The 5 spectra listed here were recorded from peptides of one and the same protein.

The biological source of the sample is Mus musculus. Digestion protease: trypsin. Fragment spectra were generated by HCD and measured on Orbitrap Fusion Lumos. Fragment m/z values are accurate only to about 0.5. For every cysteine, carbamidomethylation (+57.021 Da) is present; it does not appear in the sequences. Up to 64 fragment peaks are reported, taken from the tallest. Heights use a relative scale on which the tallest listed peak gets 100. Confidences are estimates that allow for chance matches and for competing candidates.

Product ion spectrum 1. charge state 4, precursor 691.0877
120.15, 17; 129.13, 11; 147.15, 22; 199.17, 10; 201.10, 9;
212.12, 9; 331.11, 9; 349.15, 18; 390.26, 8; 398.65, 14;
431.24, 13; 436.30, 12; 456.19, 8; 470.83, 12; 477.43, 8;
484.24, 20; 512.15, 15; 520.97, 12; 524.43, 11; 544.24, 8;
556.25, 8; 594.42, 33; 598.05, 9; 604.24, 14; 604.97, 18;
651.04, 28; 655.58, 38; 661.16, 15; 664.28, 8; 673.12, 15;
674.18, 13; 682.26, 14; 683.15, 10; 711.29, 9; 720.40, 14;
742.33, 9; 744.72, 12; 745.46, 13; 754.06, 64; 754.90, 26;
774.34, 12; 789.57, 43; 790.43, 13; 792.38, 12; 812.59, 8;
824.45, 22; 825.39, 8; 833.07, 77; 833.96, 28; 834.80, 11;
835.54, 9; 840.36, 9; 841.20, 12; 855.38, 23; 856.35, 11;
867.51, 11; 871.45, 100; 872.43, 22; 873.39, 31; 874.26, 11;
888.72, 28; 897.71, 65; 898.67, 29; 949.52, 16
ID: GSPNEKELIESAEGICSSDRLVQDK [0.99]
Fragment annotation: 147.15 [y1], 390.26 [y3], 873.39 [y7], 524.43 [y9²⁺], 754.06 [y13²⁺], 789.57 [y14²⁺], 833.07 [y15²⁺], 897.71 [y16²⁺], 742.33 [b7], 855.38 [b8], 129.13 [y1-H2O], 856.35 [b8 M+1], 874.26 [y7 M+1]

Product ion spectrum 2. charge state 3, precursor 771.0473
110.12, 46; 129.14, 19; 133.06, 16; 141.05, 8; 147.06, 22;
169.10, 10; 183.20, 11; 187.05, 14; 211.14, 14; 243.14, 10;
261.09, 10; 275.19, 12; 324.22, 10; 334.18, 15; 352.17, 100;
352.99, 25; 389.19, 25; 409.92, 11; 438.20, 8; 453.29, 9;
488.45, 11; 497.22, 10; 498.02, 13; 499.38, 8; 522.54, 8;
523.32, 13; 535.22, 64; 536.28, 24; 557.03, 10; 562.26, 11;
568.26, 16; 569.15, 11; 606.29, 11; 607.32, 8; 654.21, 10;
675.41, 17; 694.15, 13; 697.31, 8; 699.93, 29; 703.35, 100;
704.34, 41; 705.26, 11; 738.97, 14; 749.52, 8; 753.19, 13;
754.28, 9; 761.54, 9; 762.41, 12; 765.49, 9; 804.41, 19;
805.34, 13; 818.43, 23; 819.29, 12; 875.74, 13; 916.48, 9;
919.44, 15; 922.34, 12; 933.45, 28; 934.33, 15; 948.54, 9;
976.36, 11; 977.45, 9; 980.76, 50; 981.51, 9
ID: TLHPLLEDGCIEDDPAPYKK [0.99]
Fragment annotation: 147.06 [y1], 275.19 [y2], 438.20 [y3], 535.22 [y4], 606.29 [y5], 703.35 [y6], 818.43 [y7], 409.92 [y7²⁺], 933.45 [y8], 697.31 [y12²⁺], 980.76 [y17²⁺], 352.17 [b3], 562.26 [b5], 675.41 [b6], 804.41 [b7], 919.44 [b8], 334.18 [b3-H2O], 187.05 [a2], 324.22 [a3], 110.12 [imm(H)], 352.99 [b3 M+1], 536.28 [y4 M+1], 704.34 [y6 M+1], 819.29 [y7 M+1], 934.33 [y8 M+1]

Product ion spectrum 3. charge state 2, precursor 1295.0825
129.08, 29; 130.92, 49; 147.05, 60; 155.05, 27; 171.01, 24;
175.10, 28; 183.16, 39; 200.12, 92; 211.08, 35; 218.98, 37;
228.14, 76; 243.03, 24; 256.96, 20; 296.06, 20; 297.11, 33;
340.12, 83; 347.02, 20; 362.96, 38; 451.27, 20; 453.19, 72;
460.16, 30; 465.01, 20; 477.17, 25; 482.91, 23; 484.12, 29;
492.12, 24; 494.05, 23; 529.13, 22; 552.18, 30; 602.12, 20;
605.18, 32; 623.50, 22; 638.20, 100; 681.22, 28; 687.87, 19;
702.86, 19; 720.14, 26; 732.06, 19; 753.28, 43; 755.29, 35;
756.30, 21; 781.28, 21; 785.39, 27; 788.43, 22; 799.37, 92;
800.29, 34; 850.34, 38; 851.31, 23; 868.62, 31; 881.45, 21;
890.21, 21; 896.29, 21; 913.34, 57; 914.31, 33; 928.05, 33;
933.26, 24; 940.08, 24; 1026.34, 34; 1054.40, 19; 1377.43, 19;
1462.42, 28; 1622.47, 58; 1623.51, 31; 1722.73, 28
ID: NLSTPLELVCSEGYLCDSGSMTR [0.99]
Fragment annotation: 175.10 [y1], 494.05 [y4], 638.20 [y6], 753.28 [y7], 913.34 [y8], 1026.34 [y9], 1462.42 [y13], 732.06 [y13²⁺], 1622.47 [y14], 228.14 [b2], 755.29 [b7], 868.62 [b8], 477.17 [y4-NH3], 896.29 [y8-NH3], 211.08 [b2-NH3], 297.11 [b3-H2O], 850.34 [b8-H2O], 200.12 [a2], 756.30 [b7 M+1], 914.31 [y8 M+1], 1623.51 [y14 M+1]

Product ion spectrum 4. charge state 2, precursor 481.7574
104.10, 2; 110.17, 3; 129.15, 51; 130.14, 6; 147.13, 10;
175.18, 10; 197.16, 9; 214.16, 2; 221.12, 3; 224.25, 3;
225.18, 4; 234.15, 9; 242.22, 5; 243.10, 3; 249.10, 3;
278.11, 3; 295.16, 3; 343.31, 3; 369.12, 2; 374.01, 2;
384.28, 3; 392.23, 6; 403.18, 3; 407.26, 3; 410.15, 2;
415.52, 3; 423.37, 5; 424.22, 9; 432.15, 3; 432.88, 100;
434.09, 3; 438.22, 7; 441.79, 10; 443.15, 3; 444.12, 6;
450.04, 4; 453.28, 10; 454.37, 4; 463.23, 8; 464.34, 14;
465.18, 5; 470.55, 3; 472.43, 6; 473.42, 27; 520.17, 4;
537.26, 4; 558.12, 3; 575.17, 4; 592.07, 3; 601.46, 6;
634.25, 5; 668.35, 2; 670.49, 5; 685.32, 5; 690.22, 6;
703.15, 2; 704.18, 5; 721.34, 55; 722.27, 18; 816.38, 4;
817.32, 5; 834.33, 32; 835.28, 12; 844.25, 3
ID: KISNQNMK [0.99]
Fragment annotation: 147.13 [y1], 278.11 [y2], 392.23 [y3], 520.17 [y4], 634.25 [y5], 721.34 [y6], 834.33 [y7], 242.22 [b2], 685.32 [b6], 129.15 [y1-H2O], 224.25 [b2-H2O], 225.18 [b2-NH3], 668.35 [b6-NH3], 214.16 [a2], 104.10 [imm(M)], 722.27 [y6 M+1], 835.28 [y7 M+1]

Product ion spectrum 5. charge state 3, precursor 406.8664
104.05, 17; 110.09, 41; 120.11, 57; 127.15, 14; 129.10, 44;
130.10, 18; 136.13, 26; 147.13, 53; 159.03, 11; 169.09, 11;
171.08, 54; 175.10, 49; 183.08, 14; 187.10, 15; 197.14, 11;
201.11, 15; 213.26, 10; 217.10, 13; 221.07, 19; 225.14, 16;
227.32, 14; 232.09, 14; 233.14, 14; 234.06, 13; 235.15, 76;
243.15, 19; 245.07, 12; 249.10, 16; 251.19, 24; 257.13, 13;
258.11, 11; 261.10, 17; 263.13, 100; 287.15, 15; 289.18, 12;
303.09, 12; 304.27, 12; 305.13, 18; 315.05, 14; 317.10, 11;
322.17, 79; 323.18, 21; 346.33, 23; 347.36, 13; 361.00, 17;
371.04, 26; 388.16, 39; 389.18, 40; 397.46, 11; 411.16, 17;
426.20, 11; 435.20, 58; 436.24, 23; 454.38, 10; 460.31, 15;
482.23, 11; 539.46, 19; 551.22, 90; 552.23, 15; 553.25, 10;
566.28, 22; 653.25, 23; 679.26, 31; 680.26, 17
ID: LHCAGNMLFR [0.99]
Fragment annotation: 175.10 [y1], 322.17 [y2], 435.20 [y3], 566.28 [y4], 251.19 [b2], 411.16 [b3], 482.23 [b4], 653.25 [b6], 305.13 [y2-NH3], 104.05 [imm(M)], 110.09 [imm(H)], 120.11 [imm(F)], 436.24 [y3 M+1]

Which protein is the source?
E3 ubiquitin-protein ligase RNF213 (Rnf213, E9Q555).